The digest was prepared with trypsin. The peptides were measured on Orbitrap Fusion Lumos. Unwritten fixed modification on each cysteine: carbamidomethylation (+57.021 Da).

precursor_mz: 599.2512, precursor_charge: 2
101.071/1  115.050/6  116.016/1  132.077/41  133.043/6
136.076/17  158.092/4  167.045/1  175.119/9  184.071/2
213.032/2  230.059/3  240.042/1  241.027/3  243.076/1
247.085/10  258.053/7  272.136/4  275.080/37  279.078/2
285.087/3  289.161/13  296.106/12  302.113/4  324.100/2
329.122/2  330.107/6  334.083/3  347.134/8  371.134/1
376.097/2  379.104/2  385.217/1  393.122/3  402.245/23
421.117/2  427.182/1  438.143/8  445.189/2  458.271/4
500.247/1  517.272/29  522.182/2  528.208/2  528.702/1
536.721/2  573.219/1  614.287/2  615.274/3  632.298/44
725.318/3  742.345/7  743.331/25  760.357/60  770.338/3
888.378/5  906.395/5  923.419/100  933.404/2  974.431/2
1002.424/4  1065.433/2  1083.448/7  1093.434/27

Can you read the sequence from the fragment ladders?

Taking the precursor at m/z 599.2512 with its charge of 2+, we get a neutral mass of 1196.488 Da.

y-ion series, C-terminus onward, starting at 19.018 (water plus a proton):
y1 175.119: +156.101 = R
y2 289.161: +114.042 = N
y3 402.245: +113.084 = L/I
y4 517.272: +115.027 = D
y5 632.298: +115.026 = D
y6 760.357: +128.059 = Q
y7 923.419: +163.062 = Y
y8 1083.448: +160.029 = C(+57.02)
From the end of the y ladder to the whole peptide (MH+): 114.05 = N

b series read N-terminus first; origin at a proton (1.007):
b2 275.080: +274.073 = a gap (could be C(+57.02) + N, in either order)
b3 438.143: +163.063 = Y

It matches NCYQDDINR, which is 1196.488 Da by calculation. Telling L from I takes more than these masses.

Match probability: 0.99
Fragment ions: y1+ (175.12), y2+ (289.16), y3+ (402.25), y4+ (517.27), y5+ (632.30), y6+ (760.36), y7+ (923.42), y8+ (1083.45), b2+ (275.08), b3+ (438.14), y1-NH3+ (158.09), y2-NH3+ (272.14), y3-NH3+ (385.22), y4-NH3+ (500.25), y5-H2O+ (614.29), y5-NH3+ (615.27), y6-H2O+ (742.35), y6-NH3+ (743.33), y7-NH3+ (906.40), y8-H2O+ (1065.43), b2-NH3+ (258.05), b3-NH3+ (421.12), a2+ (247.09), int. CY-CO (296.11), int. CY (324.10), int. YQDD (522.18), imm. Q (101.07), imm. C(cam) (133.04), imm. Y (136.08)